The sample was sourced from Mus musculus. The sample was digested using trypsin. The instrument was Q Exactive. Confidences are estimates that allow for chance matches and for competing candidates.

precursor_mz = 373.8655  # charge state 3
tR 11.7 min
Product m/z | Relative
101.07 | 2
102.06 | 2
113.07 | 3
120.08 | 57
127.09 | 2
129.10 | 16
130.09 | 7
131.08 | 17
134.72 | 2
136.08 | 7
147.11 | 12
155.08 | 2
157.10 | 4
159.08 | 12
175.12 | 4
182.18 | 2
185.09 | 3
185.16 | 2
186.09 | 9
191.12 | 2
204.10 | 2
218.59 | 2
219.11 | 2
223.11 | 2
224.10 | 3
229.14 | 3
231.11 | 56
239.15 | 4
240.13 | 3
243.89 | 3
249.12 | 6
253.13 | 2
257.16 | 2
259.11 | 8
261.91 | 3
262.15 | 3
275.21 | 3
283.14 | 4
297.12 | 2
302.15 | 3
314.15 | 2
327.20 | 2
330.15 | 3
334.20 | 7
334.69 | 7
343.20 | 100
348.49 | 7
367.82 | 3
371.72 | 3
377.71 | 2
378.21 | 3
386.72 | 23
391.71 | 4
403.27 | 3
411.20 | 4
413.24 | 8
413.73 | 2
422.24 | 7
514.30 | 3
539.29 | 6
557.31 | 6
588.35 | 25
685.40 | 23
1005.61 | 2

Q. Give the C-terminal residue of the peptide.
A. That is lysine (K).

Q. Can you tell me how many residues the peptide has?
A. Length: 10 residues.

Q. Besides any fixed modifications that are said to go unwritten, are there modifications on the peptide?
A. No modifications to list.

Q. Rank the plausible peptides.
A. EFASPGQQKK
Confidence: confident, 99%

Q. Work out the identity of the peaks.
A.
y6²⁺ 343.20
Imm-F 120.08
y5 588.35
y7²⁺ 386.72
y6 685.40
int AS-CO 131.08
y1-H2O 129.10
y1 147.11
int AS 159.08
y8-H2O²⁺ 413.24
b2-H2O 259.11
y8²⁺ 422.24
y6-NH3²⁺ 334.69
y1-NH3 130.09
a2 249.12
int PGQQK 539.29
int SP-CO 157.10
int PGQQ 411.20
int PGQ 283.14
int SP 185.09
b3-H2O 330.15
y4-NH3 514.30
y2 275.21
int QK 257.16
int FA-CO 191.12
int FA 219.11
int GQQ 314.15
int PG 155.08
y7-H2O²⁺ 377.71
int PG-CO 127.09
Imm-Q 101.07
a1 102.06